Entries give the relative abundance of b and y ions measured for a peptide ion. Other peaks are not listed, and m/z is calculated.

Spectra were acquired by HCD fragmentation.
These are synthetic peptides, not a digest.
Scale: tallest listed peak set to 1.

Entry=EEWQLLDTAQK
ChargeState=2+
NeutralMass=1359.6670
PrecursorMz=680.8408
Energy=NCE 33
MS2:
(147.113, 0.31) <y1>
(259.092, 0.35) <b2>
(275.171, 0.15) <y2>
(346.208, 0.10) <y3>
(445.172, 0.11) <b3>
(447.256, 0.35) <y4>
(458.759, 0.04) <y8++>
(551.798, 0.18) <y9++>
(562.283, 0.63) <y5>
(573.230, 0.09) <b4>
(616.320, 0.05) <y10++>
(675.367, 1.00) <y6>
(686.314, 0.13) <b5>
(788.451, 0.92) <y7>
(799.398, 0.05) <b6>
(916.510, 0.40) <y8>
(1102.589, 0.21) <y9>

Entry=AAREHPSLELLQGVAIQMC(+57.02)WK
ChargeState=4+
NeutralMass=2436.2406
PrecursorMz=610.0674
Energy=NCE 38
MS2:
(143.081, 0.02) <b2>
(147.113, 0.21) <y1>
(333.192, 0.13) <y2>
(375.188, 0.10) <b7++>
(428.225, 0.04) <b4>
(431.730, 0.10) <b8++>
(493.223, 0.18) <y3>
(496.251, 1.00) <b9++>
(552.793, 0.61) <b10++>
(565.284, 0.27) <b5>
(609.336, 0.13) <b11++>
(624.263, 0.16) <y4>
(673.365, 0.11) <b12++>
(701.875, 0.13) <b13++>
(752.322, 0.13) <y5>
(862.453, 0.05) <b8>
(865.406, 0.10) <y6>
(936.443, 0.15) <y7>
(991.496, 0.12) <b9>
(1104.580, 0.10) <b10>

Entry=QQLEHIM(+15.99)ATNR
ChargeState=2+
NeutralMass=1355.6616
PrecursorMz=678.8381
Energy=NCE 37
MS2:
(175.119, 0.84) <y1>
(257.124, 0.94) <b2>
(289.162, 0.23) <y2>
(370.208, 0.18) <b3>
(429.716, 0.61) <y7++>
(461.247, 1.00) <y4>
(608.282, 0.52) <y5>
(636.310, 0.16) <b5>
(721.366, 0.71) <y6>
(858.425, 0.70) <y7>
(987.468, 0.17) <y8>
(1100.552, 0.22) <y9>

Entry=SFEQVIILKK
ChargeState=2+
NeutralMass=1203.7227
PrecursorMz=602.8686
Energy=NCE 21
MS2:
(147.113, 0.36) <y1>
(235.108, 0.53) <b2>
(275.208, 0.27) <y2>
(364.150, 0.27) <b3>
(388.292, 0.26) <y3>
(485.818, 1.00) <y8++>
(492.209, 0.16) <b4>
(501.376, 0.29) <y4>
(559.353, 0.21) <y9++>
(591.277, 0.34) <b5>
(614.460, 0.56) <y5>
(704.361, 0.33) <b6>
(713.528, 0.41) <y6>
(817.445, 0.31) <b7>
(841.587, 0.52) <y7>
(930.529, 0.24) <b8>
(970.630, 0.81) <y8>
(1058.625, 0.06) <b9>

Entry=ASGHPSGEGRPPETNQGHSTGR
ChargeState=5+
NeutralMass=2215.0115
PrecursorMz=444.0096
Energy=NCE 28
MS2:
(159.076, 0.04) <b2>
(175.119, 0.01) <y1>
(279.143, 0.03) <y5++>
(307.654, 0.02) <y6++>
(333.188, 0.01) <y3>
(353.157, 0.02) <b4>
(371.683, 0.01) <y7++>
(420.220, 0.08) <y4>
(427.537, 0.01) <y12+++>
(428.705, 0.01) <y8++>
(479.228, 0.02) <y9++>
(492.227, 0.01) <b15+++>
(498.578, 0.07) <y14+++>
(537.242, 1.00) <b6>
(541.593, 0.01) <y15+++>
(557.279, 0.03) <y5>
(560.600, 0.06) <y16+++>
(589.610, 0.08) <y17+++>
(592.276, 0.01) <y11++>
(614.300, 0.04) <y6>
(621.961, 0.86) <y18+++>
(630.292, 0.01) <b13++>
(640.803, 0.05) <y12++>
(742.359, 0.01) <y7>
(747.364, 0.02) <y14++>
(811.885, 0.01) <y15++>
(840.396, 0.07) <y16++>
(883.912, 0.12) <y17++>